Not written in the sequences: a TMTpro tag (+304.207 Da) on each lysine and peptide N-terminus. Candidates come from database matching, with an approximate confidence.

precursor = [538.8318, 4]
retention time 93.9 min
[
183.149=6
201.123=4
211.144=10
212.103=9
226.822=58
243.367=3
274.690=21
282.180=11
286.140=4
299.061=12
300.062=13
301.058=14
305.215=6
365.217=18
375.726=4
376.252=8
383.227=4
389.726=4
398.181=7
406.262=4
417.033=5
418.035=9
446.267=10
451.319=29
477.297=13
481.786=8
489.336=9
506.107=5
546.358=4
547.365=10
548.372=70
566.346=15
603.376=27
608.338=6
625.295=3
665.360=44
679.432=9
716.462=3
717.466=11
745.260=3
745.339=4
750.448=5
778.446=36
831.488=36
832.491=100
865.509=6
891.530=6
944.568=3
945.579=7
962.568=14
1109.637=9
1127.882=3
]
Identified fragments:
* 274.690 = y2^2
* 282.180 = int(PLA)
* 305.215 = tag ion
* 383.227 = int(PLAT)
* 406.262 = b1
* 451.319 = y1
* 477.297 = b2
* 548.372 = y2
* 608.338 = b3
* 665.360 = b4
* 750.448 = a5
* 778.446 = b5
* 865.509 = y14-NH3^2
* 891.530 = b6
* 962.568 = b7
* 1109.637 = b8
First choice: TAMGILAFPLATLPK
Chance of being right: 99%
Could also be: n/a
Mods: only the fixed ones
Molecular formula: C89[13C]14H172N18[15N]4O24S
Precursor mass error: -0.3 ppm
Species: Bdellovibrio bacteriovorus
Order taken from the database: P9-L13

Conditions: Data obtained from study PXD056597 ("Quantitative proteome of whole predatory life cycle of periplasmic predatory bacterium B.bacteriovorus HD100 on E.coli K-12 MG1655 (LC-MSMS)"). The sample material stems from Bdellovibrio bacteriovorus HD100. Conditions of this sample: strain: HD100 and K-12 MG1655; material: cell pellet; genotype: wild type; medium: Ca/HEPES buffer. enzyme=trypsin. Instrument used: Orbitrap Fusion Lumos.